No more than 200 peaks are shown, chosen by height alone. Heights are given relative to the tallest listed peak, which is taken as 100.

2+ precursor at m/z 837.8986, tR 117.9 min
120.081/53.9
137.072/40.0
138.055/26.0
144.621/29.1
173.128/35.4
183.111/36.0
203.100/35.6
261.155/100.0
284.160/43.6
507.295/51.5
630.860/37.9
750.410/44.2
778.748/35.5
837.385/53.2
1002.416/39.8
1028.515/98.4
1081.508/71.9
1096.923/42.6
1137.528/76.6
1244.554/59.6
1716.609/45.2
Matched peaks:
261.155 → y2 +NK
507.295 → y4 +FV
750.410 → y7 +GSV
1081.508 → y10 +DSE
183.111 → b2-H2O
284.160 → b3-H2O
173.128 → a2
120.081 → imm F
Putative peptide: LSTEYDSEGSVFVNK (highly likely, 90%)
Theoretical neutral mass: 1673.7784 Da | Bonds covered: 4 of 14 | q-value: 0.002 | Protein: Outer envelope pore protein 37, chloroplastic (LOC112279953, A0A2K1KT38) | Protein positions: 24-38 | Observed mass: 1673.783 Da | Order not fixed by the main ion series: L1-Y5, D6-E8, G9-V11, F12-V13, N14-K15

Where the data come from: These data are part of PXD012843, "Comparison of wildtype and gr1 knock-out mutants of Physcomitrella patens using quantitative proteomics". This sample is of Physcomitrium patens origin. Recorded for this sample: material: protonema; treatment: low light; mixed genotypes: wild type background (plastid roGFP2 sensor line) and gr1 knockout. Proteolytic enzyme: trypsin. Fragmentation by HCD; spectra measured on Q Exactive.